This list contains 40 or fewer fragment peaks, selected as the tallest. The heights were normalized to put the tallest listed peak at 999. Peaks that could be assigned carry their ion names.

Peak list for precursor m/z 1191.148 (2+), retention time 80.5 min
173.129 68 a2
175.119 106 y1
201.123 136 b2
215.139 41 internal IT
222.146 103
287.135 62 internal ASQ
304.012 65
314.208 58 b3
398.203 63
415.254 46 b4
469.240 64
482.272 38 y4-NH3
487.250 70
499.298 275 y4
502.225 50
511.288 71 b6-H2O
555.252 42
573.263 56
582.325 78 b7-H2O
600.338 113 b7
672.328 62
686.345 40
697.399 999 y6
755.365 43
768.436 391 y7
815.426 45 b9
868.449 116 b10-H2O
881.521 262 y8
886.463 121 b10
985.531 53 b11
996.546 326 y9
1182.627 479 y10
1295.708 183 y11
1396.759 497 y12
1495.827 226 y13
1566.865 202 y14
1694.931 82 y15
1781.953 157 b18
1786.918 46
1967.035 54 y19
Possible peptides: {"SLITGGASQAVTLWDLAPTPQVR": "99%"}
Modifications: none
Bond coverage: 17 of 22
Species: Homo sapiens
Stretches of unproven order: S1-L2, G5-A7, P20-V22

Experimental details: This one is from Homo sapiens. Recorded for this sample: material: oocyte (single cell); time: metaphase II; treatment: in vivo maturation. Digest: trypsin. The instrument was Q Exactive HF, and the fragmentation method was HCD.